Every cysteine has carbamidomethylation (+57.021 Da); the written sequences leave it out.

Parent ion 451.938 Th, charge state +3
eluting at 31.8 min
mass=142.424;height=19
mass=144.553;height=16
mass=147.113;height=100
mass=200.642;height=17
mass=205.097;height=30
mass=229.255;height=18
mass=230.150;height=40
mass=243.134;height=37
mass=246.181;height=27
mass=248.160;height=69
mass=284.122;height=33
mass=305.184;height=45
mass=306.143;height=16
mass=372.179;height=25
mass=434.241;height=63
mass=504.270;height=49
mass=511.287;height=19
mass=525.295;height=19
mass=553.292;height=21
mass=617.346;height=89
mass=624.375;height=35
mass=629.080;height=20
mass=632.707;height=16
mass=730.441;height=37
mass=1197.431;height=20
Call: VKGPEIIIEEVK [0.99]
Elemental formula: C62H108N14O19 | Monoisotopic mass: 1352.7915 Da | Explained intensity: 51% | Observed mass: 1352.792 Da | Order taken from the database: V1-E5
Fragment ions:
147.113 → y1
243.134 → int EI
246.181 → y2
284.122 → int GPE
372.179 → int IEE
504.270 → y4
511.287 → b5
617.346 → y5
624.375 → b6
730.441 → y6

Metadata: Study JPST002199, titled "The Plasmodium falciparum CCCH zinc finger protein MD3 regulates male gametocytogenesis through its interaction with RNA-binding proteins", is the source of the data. The sample: organism: Plasmodium falciparum. Digestion: trypsin. Fragmentation technique: HCD.